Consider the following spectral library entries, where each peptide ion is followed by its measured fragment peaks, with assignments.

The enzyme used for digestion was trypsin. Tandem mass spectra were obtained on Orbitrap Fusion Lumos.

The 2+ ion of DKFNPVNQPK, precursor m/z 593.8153
1) 120.080;7% <Imm-F>
2) 129.102;50% <y1-H2O>
3) 147.113;11% <y1>
4) 154.061;7%
5) 155.081;5%
6) 184.108;7%
7) 195.112;4%
8) 198.123;4%
9) 209.092;14%
10) 226.118;31% <b2-H2O>
11) 226.155;5% <y2-H2O>
12) 237.097;6%
13) 244.129;24% <b2>
14) 244.165;25% <y2>
15) 252.133;5%
16) 265.091;12%
17) 286.155;4%
18) 304.102;9%
19) 304.167;6%
20) 311.172;5% <NPV internal>
21) 322.115;5%
22) 323.207;5%
23) 343.233;9%
24) 351.200;10%
25) 354.213;4% <y3-H2O>
26) 355.196;5% <y3-NH3>
27) 363.202;4% <a3>
28) 373.184;24% <b3-H2O>
29) 391.196;26% <b3>
30) 393.188;7%
31) 400.254;36%
32) 401.181;8%
33) 420.257;9%
34) 421.178;7%
35) 439.229;15% <PVNQ internal>
36) 448.253;13%
37) 460.221;5%
38) 466.264;60%
39) 472.249;5% <y8^2>
40) 479.297;4%
41) 486.267;14% <y4>
42) 488.215;8% <b4-NH3>
43) 497.307;53%
44) 505.242;7% <b4>
45) 507.289;11%
46) 524.262;4%
47) 536.251;8%
48) 536.801;4%
49) 541.786;6%
50) 552.224;4%
51) 553.278;8%
52) 576.350;43%
53) 585.326;6%
54) 682.388;100% <y6>
55) 700.337;4%
56) 701.352;4%
57) 702.361;7%
58) 766.360;7%
59) 779.402;7% <y7-NH3>
60) 796.429;49% <y7>
61) 858.442;7%
62) 926.462;4%
63) 943.493;54% <y8>
64) 1185.621;51%
Posterior probability: 0.99

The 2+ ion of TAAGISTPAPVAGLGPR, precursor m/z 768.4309
1) 110.071;7%
2) 126.055;6%
3) 129.102;5%
4) 130.086;3%
5) 136.076;15%
6) 143.118;3%
7) 145.097;5% <a2>
8) 147.113;5%
9) 167.118;4%
10) 173.092;9% <b2>
11) 185.165;17%
12) 195.112;5%
13) 213.160;8%
14) 215.139;6%
15) 226.119;4% <b3-H2O>
16) 234.145;3%
17) 243.135;3%
18) 244.130;5% <b3>
19) 252.108;4%
20) 283.139;6% <b4-H2O>
21) 301.150;17% <b4>
22) 310.175;5%
23) 329.189;3% <y3>
24) 345.177;3%
25) 370.173;3%
26) 375.191;3%
27) 381.216;4%
28) 386.242;8% <a5>
29) 396.227;3% <b5-H2O>
30) 404.212;3%
31) 411.181;3%
32) 414.236;2% <b5>
33) 452.229;3%
34) 453.207;3%
35) 454.197;3%
36) 469.256;2%
37) 471.220;3%
38) 583.261;5%
39) 647.331;5%
40) 744.419;3%
41) 752.365;3%
42) 766.459;13% <y8>
43) 777.362;6%
44) 803.340;3%
45) 834.393;3%
46) 837.490;4% <y9>
47) 846.426;5%
48) 853.499;4%
49) 891.498;3%
50) 931.443;3%
51) 934.546;100% <y10>
52) 997.452;4%
53) 1035.591;17% <y11>
54) 1086.605;10%
55) 1105.598;2% <y12-NH3>
56) 1122.625;62% <y12>
57) 1235.702;4% <y13>
58) 1292.725;4% <y14>
59) 1301.707;3%
60) 1308.741;6%
61) 1325.670;7%
62) 1514.761;3%
63) 2255.098;4%
64) 2352.144;8%
Posterior probability: 0.99